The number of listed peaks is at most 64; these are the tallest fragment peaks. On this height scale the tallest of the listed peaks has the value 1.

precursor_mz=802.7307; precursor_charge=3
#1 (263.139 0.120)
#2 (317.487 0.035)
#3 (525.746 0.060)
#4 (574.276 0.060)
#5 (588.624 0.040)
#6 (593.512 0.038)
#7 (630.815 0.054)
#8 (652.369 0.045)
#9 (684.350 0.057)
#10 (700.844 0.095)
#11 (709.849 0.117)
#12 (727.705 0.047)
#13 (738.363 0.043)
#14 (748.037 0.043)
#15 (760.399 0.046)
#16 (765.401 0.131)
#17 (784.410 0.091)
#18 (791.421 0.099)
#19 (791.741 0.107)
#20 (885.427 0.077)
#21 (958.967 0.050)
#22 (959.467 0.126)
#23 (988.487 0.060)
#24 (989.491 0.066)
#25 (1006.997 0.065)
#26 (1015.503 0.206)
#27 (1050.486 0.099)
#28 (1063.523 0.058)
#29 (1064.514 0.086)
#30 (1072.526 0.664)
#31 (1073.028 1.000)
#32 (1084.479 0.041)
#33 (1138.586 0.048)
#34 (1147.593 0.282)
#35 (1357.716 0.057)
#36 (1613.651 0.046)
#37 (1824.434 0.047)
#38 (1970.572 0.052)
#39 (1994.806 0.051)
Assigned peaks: 263.139 is y2 +PF; 784.410 is y6; 988.487 is y8 +GF; 1050.486 is b9; 525.746 is b9²⁺; 574.276 is b10²⁺ +P; 630.815 is b11²⁺ +I; 709.849 is b13²⁺ +SA; 738.363 is b14²⁺ +G; 885.427 is b16²⁺ +FF; 958.967 is b17²⁺ +F; 1015.503 is b18²⁺ +I; 1072.526 is b19²⁺ +N; 700.844 is b13-H2O²⁺; 1006.997 is b18-NH3²⁺; 1063.523 is b19-H2O²⁺; 989.491 is y8+i; 1073.028 is b19²⁺+i
Ranking:
1. LQEEHGNELPISAGFFFINPF | 99%
PTMs: none
Chemical formula: C114H160N26O32
Calculated mass: 2405.1692 Da
Precursor mass error: +0.4 ppm
Intensity explained: 66%
Cleavages seen: 10 of 20
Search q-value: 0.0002
Neutral mass: 2405.170 Da

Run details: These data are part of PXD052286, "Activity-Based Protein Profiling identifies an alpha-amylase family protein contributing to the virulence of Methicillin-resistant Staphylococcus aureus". The sample was sourced from Staphylococcus aureus. Live cells labelled with biotinylated probes (2 µM) or DMSO, lysed in RIPA, streptavidin enrichment, on-bead trypsin digestion, C18 cleanup; nanoLC C18 60 min gradient, Orbitrap Exploris 480 DDA Top20; Proteome Discoverer 2.5. Conditions of this sample: strain: USA300 JE2; material: cells; medium: tryptic soy agar with 100 mM MgCl2; time: 24 h growth; extract: streptavidin enrichment of probe-labelled proteins. Digest: trypsin. Dissociation method: CID.